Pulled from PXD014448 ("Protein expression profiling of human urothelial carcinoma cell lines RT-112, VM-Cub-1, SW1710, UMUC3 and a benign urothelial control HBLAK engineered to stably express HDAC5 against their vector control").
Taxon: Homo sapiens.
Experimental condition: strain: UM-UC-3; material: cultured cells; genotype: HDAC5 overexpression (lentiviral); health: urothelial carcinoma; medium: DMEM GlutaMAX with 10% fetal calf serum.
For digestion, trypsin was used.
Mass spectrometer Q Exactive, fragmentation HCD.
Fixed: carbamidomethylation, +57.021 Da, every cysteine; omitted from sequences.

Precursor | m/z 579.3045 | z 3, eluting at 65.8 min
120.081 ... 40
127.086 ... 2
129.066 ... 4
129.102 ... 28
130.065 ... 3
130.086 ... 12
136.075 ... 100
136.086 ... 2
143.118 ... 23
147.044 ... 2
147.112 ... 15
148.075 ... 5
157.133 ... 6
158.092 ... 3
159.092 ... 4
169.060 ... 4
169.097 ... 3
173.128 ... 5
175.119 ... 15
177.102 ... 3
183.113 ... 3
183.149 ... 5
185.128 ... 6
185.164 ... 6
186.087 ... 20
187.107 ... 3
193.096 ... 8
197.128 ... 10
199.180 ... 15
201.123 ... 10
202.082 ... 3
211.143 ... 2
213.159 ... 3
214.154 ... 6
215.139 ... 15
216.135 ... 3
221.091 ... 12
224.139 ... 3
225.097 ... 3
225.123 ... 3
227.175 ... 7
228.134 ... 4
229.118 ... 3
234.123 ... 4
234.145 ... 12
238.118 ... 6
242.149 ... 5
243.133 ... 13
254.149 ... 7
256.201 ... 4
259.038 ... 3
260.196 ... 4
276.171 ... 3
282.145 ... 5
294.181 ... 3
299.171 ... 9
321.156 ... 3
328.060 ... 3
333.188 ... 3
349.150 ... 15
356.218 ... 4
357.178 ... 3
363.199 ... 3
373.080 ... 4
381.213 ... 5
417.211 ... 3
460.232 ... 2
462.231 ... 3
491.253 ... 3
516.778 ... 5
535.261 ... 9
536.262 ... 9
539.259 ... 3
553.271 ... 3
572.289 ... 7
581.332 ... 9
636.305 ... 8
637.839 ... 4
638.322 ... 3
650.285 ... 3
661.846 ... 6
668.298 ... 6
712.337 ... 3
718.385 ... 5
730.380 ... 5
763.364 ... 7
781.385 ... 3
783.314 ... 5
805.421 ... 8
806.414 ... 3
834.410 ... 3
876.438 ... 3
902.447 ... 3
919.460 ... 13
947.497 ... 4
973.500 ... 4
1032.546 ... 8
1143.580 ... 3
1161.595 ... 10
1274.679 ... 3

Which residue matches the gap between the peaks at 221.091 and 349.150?
Gap: 128.059 | Match: glutamine (Q) | Residue mass: 128.059

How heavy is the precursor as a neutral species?
In daltons, 1734.892, from (m/z − 1.00728) × 3.

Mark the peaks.
147.112 [y1 +K] | 234.145 [y2 +S] | 381.213 [y3 +F] | 581.332 [y5 +SL] | 718.385 [y6 +H] | 805.421 [y7 +S] | 919.460 [y8 +N] | 460.232 [y8^2] | 1032.546 [y9 +I] | 516.778 [y9^2] | 1161.595 [y10 +E] | 1274.679 [y11 +I] | 637.839 [y11^2] | 221.091 [b2 +YG] | 349.150 [b3 +Q] | 462.231 [b4 +L] | 129.102 [y1-H2O] | 130.086 [y1-NH3] | 216.135 [y2-H2O] | 363.199 [y3-H2O] | 902.447 [y8-NH3] | 1143.580 [y10-H2O] | 572.289 [y10-H2O^2] | 193.096 [a2] | 321.156 [a3] | 158.092 [int GQ-CO] | 173.128 [int SL-CO] | 183.113 [int SL-H2O] | 186.087 [int GQ] | 199.180 [int LI-CO] | 201.123 [int SL] | 202.082 [int NS] | 214.154 [int QL-CO] | 215.139 [int IE-CO] | 225.097 [int SH] | 225.123 [int IE-H2O] | 227.175 [int LI] | 228.134 [int IN] | 242.149 [int QL] | 243.133 [int IE] | 299.171 [int GQL] | 356.218 [int LIE] | 357.178 [int EIN] | 120.081 [immonium F] | 136.075 [immonium Y]

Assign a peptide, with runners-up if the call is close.
YGQLIEINSHSLFSK
How sure: high, 99%